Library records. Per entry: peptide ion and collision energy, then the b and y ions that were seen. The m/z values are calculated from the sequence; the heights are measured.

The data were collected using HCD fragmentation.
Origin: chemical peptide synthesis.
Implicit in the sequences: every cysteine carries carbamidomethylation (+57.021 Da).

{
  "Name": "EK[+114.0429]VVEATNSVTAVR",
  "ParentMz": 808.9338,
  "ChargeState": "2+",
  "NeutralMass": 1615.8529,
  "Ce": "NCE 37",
  "peak_list": [[175.119, 31, "y1"], [345.224, 7, "y3"], [372.188, 33, "b2"], [446.272, 9, "y4"], [471.256, 22, "b3"], [545.341, 6, "y5"], [632.373, 13, "y6"], [746.416, 14, "y7"], [847.463, 36, "y8"], [918.500, 61, "y9"], [1047.543, 91, "y10"], [1146.611, 100, "y11"], [1245.680, 68, "y12"]]
}

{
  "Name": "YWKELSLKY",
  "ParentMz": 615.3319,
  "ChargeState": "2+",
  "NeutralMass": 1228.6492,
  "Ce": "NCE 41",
  "peak_list": [[182.081, 32, "y1"], [310.176, 100, "y2"], [350.150, 42, "b2"], [478.245, 10, "b3"], [510.292, 19, "y4"], [607.287, 40, "b4"], [623.376, 13, "y5"], [720.372, 6, "b5"], [752.419, 10, "y6"], [807.404, 6, "b6"], [880.514, 24, "y7"]]
}

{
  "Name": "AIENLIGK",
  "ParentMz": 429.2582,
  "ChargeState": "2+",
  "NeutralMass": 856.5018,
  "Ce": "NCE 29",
  "peak_list": [[147.113, 13, "y1"], [185.128, 22, "b2"], [204.134, 3, "y2"], [317.218, 15, "y3"], [393.740, 5, "y7++"], [430.302, 10, "y4"], [544.345, 21, "y5"], [673.388, 100, "y6"], [786.472, 12, "y7"]]
}

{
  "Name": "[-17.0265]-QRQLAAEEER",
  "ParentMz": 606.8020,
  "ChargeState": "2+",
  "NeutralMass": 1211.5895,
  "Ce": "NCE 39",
  "peak_list": [[175.119, 95, "y1"], [268.140, 76, "b2"], [290.664, 3, "b5++"], [304.162, 100, "y2"], [326.182, 2, "b6++"], [396.199, 13, "b3"], [433.204, 27, "y3"], [509.283, 11, "b4"], [562.247, 19, "y4"], [580.320, 22, "b5"], [633.284, 44, "y5"], [651.357, 22, "b6"], [704.321, 57, "y6"], [780.400, 33, "b7"], [817.405, 21, "y7"], [909.442, 27, "b8"], [945.464, 17, "y8"], [1038.485, 9, "b9"]]
}

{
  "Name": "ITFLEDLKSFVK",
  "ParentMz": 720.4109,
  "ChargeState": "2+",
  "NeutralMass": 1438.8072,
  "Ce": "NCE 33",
  "peak_list": [[147.113, 27, "y1"], [215.139, 37, "b2"], [246.181, 11, "y2"], [362.207, 16, "b3"], [393.250, 6, "y3"], [475.292, 5, "b4"], [480.282, 32, "y4"], [483.269, 8, "y8++"], [539.811, 21, "y9++"], [604.334, 4, "b5"], [608.377, 22, "y5"], [613.345, 44, "y10++"], [663.869, 37, "y11++"], [719.361, 9, "b6"], [721.461, 29, "y6"], [832.445, 2, "b7"], [836.488, 45, "y7"], [965.530, 100, "y8"], [1047.572, 4, "b9"], [1078.614, 76, "y9"], [1194.641, 3, "b10"], [1225.683, 67, "y10"], [1326.730, 23, "y11"]]
}

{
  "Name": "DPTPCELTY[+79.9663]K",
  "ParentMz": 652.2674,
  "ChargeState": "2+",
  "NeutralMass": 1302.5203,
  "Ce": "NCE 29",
  "peak_list": [[147.113, 18, "y1"], [213.087, 16, "b2"], [314.135, 33, "b3"], [390.142, 8, "y2"], [491.190, 12, "y3"], [495.704, 60, "y7++"], [546.228, 14, "y8++"], [594.754, 7, "y9++"], [604.274, 8, "y4"], [733.317, 6, "y5"], [893.347, 9, "y6"], [990.400, 100, "y7"], [1091.448, 14, "y8"]]
}

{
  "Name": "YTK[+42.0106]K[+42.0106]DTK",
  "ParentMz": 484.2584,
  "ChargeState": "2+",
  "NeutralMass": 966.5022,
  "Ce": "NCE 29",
  "peak_list": [[147.113, 15, "y1"], [248.160, 75, "y2"], [265.118, 22, "b2"], [352.203, 10, "y5++"], [363.187, 15, "y3"], [402.727, 25, "y6++"], [435.224, 8, "b3"], [533.293, 48, "y4"], [605.329, 3, "b4"], [703.398, 100, "y5"], [720.356, 9, "b5"], [804.446, 87, "y6"]]
}

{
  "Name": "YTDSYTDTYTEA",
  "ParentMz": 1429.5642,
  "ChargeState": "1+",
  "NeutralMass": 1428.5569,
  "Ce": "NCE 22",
  "peak_list": [[731.288, 24, "b6"], [846.315, 38, "b7"], [947.363, 86, "b8"], [1110.426, 100, "b9"], [1211.474, 56, "b10"], [1340.516, 100, "b11"]]
}

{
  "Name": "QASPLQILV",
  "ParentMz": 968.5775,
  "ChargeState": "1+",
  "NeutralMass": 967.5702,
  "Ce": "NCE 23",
  "peak_list": [[200.103, 2, "b2"], [287.135, 2, "b3"], [472.313, 9, "y4"], [497.272, 17, "b5"], [625.330, 34, "b6"], [682.450, 68, "y6"], [738.414, 100, "b7"], [769.482, 27, "y7"], [840.519, 2, "y8"], [851.499, 80, "b8"]]
}

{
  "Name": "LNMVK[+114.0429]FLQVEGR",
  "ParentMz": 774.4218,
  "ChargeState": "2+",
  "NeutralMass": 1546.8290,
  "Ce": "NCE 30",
  "peak_list": [[175.119, 6, "y1"], [228.134, 57, "b2"], [232.140, 23, "y2"], [359.175, 53, "b3"], [361.183, 21, "y3"], [458.243, 14, "b4"], [460.251, 23, "y4"], [545.804, 15, "y8++"], [588.310, 39, "y5"], [595.338, 16, "y9++"], [660.858, 25, "y10++"], [700.381, 13, "b5"], [701.394, 46, "y6"], [717.880, 26, "y11++"], [847.449, 7, "b6"], [848.462, 100, "y7"], [960.534, 5, "b7"], [1090.600, 94, "y8"], [1187.661, 4, "b9"], [1189.669, 37, "y9"], [1320.709, 15, "y10"]]
}